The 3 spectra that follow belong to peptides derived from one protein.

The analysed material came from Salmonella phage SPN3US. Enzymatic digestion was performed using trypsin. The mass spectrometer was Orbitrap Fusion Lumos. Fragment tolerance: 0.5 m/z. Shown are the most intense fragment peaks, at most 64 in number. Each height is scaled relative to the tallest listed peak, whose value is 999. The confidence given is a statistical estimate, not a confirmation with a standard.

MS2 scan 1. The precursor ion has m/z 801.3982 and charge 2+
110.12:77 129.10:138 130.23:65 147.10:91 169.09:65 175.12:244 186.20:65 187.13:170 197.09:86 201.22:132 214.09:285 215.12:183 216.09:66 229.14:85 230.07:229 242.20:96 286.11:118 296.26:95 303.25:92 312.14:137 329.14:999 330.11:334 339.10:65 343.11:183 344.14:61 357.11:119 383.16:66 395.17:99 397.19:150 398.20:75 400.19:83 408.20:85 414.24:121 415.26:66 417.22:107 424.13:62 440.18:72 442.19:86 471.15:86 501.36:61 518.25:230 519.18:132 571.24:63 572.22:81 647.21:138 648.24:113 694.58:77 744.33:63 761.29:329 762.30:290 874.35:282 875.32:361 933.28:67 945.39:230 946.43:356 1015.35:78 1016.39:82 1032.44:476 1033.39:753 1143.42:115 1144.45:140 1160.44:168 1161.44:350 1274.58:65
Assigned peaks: 175.12 y1; 186.20 a2; 197.09 b2-17; 214.09 b2; 286.11 y2-17; 303.25 y2; 312.14 b3-17; 329.14 b3; 400.19 y3-17; 414.24 a4; 417.22 y3; 424.13 b4-18; 442.19 b4; 518.25 y4; 647.21 y5; 744.33 y6-17; 761.29 y6; 874.35 y7; 945.39 y8; 1015.35 y9-17; 1032.44 y9; 1143.42 y10-17; 1160.44 y10
Peptide: VNDLQSALNETNQR
Confidence: firm
Runners-up: none in contention

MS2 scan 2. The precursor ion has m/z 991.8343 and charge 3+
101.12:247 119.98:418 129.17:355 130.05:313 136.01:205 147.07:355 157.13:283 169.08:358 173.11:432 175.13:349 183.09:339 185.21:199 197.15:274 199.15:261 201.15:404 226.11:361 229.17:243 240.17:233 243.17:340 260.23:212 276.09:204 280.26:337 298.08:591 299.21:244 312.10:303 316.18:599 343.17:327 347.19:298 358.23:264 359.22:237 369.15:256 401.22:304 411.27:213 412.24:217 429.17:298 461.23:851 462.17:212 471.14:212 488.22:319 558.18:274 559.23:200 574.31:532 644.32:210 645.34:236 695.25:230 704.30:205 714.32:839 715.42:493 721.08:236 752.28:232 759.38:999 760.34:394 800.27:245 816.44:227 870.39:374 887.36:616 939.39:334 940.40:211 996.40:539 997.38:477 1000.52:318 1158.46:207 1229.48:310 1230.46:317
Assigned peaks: 101.12 b2(2+); 119.98 immonium F; 147.07 y1; 173.11 a2; 183.09 b2-18; 201.15 b2; 260.23 y2; 298.08 b3-18; 316.18 b3; 347.19 y3; 411.27 b4-18; 429.17 b4; 461.23 y4; 462.17 y4 13C; 558.18 b5; 574.31 y5; 644.32 a6; 752.28 b13(2+); 759.38 y7; 760.34 y7 13C; 800.27 b7 or y14(2+); 816.44 b14(2+); 887.36 y8; 1000.52 y9; 1229.48 y11
Peptide: VTDLENQGKDFQQQIDNLQGQINSLK
Confidence: firm
Runners-up: none in contention

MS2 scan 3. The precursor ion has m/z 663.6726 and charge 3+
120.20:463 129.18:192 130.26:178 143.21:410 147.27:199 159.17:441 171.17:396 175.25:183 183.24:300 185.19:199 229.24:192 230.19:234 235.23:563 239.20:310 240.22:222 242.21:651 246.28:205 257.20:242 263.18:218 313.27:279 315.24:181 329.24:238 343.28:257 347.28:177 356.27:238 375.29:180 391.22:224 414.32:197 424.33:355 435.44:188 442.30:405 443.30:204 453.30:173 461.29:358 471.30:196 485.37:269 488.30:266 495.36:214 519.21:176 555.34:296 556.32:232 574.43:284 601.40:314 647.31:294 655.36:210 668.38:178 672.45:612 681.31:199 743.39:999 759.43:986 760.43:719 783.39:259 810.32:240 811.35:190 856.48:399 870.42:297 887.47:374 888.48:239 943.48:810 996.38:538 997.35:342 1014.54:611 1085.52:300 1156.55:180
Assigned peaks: 120.20 immonium F; 129.18 y1-18; 147.27 y1; 235.23 a2; 242.21 y2-18; 263.18 b2; 329.24 y3-18; 347.28 y3; 391.22 b3; 435.44 y8-18(2+); 461.29 y4; 495.36 b8(2+); 519.21 b4; 574.43 y5; 647.31 b5; 759.43 y7; 856.48 b15-18(2+); 887.47 y8; 888.48 y8 13C
Peptide: DFQQQIDNLQGQINSLK
Confidence: firm
Runners-up: none in contention

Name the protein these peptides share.
Putative virion structural protein 20 (SPN3US_0167, G5DER0).

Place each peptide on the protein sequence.
VNDLQSALNETNQR (299-312), VTDLENQGKDFQQQIDNLQGQINSLK (313-338), DFQQQIDNLQGQINSLK (322-338).

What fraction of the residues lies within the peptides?
40/400 residues (10%).